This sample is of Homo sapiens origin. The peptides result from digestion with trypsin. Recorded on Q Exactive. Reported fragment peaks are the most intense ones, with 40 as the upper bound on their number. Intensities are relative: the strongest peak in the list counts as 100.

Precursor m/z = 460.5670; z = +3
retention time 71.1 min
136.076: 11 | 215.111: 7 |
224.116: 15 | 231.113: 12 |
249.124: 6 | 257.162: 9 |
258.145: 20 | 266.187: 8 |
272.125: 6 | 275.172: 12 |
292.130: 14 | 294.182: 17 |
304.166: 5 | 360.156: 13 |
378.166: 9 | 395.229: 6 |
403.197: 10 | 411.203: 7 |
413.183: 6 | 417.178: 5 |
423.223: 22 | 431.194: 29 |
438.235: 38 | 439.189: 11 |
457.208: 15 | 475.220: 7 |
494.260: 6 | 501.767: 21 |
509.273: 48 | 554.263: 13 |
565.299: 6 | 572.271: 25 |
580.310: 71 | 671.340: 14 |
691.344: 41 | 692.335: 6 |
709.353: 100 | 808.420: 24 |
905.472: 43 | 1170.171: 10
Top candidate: EFTPPVQ[Deamidated]AAYQK (prob. 99%)
Precursor error: +1.7 ppm | Intensity explained: 77% | Bonds covered: 8 of 11
Assigned peaks: 136.076 imm(Y), 249.124 a2, 257.162 y2-18, 258.145 y2-17, 272.125 internal Q[Deamidated]AA, 275.172 y2, 292.130 internal YQ, 294.182 internal PPV, 360.156 b3-18, 378.166 b3, 395.229 internal TPPV, 423.223 internal PPVQ[Deamidated], 438.235 y3, 457.208 b4-18, 475.220 b4, 494.260 internal PPVQ[Deamidated]A, 501.767 y9(2+), 509.273 y4, 554.263 b5-18, 565.299 internal PPVQ[Deamidated]AA, 572.271 b5, 580.310 y5, 671.340 b6, 709.353 y6, 808.420 y7, 905.472 y8